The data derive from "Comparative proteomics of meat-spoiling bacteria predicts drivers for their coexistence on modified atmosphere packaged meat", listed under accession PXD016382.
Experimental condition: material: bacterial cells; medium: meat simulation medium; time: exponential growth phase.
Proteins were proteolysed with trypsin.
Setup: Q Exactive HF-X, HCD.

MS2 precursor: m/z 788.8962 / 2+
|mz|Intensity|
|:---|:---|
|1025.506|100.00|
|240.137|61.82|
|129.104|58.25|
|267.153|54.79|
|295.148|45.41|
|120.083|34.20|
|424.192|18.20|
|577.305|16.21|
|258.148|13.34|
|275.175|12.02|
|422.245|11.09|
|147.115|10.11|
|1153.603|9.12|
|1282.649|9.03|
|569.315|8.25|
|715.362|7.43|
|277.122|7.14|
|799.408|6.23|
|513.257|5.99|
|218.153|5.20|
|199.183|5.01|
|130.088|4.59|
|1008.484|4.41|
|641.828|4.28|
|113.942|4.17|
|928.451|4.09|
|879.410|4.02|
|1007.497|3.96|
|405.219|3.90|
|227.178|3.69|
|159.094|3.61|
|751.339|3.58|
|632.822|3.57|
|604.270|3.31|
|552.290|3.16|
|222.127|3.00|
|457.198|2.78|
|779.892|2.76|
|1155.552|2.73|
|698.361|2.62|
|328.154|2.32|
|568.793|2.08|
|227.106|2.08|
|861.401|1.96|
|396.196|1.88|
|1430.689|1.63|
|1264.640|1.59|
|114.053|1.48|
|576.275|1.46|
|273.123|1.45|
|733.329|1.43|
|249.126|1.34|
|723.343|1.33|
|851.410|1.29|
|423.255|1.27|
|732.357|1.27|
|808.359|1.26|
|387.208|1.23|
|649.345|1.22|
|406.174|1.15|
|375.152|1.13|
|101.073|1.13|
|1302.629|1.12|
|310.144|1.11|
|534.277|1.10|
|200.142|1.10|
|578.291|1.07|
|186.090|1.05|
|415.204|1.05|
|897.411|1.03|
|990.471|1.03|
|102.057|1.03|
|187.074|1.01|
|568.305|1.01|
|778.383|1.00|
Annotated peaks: 147.115 [y(1) +K], 218.153 [y(2) +A], 275.175 [y(3) +G], 422.245 [y(4) +F], 569.315 [y(5) +F], 698.361 [y(6) +E], 799.408 [y(7) +T], 928.451 [y(8) +E], 1025.506 [y(9) +P], 513.257 [y(9)++], 1153.603 [y(10) +K], 577.305 [y(10)++], 1282.649 [y(11) +E], 641.828 [y(11)++], 715.362 [y(12)++ +F], 295.148 [b(2) +FF], 424.192 [b(3) +E], 552.290 [b(4) +K], 649.345 [b(5) +P], 778.383 [b(6) +E], 1008.484 [b(8) +TE], 1155.552 [b(9) +F], 1302.629 [b(10) +F], 1430.689 [b(12) +GA], 129.104 [y(1)-H2O], 130.088 [y(1)-NH3], 200.142 [y(2)-H2O], 258.148 [y(3)-NH3], 405.219 [y(4)-NH3], 1007.497 [y(9)-H2O], 568.305 [y(10)-H2O++], 568.793 [y(10)-NH3++], 1264.640 [y(11)-H2O], 632.822 [y(11)-H2O++], 534.277 [b(4)-H2O], 990.471 [b(8)-H2O], 267.153 [a(2)], 396.196 [a(3)], 779.892 [p-H2O++], 227.106 [int(PE)], 249.126 [int(FE-CO)], 277.122 [int(FE)], 310.144 [int(PET-H2O)], 328.154 [int(PET)], 457.198 [int(PETE)], 604.270 [int(PETEF)], 751.339 [int(PETEFF)], 102.057 [imm E], 120.083 [imm F]
Possible identities:
1) FFEKPETEFFGAK (confidence 99%)
Mods: none
Molecular formula: C77H105N15O21
Calculated mass: 1575.7609 Da
Precursor mass error: +10.7 ppm
Cleavages seen: 12 of 12
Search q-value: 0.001
Organism: Carnobacterium maltaromaticum
Order taken from the database: none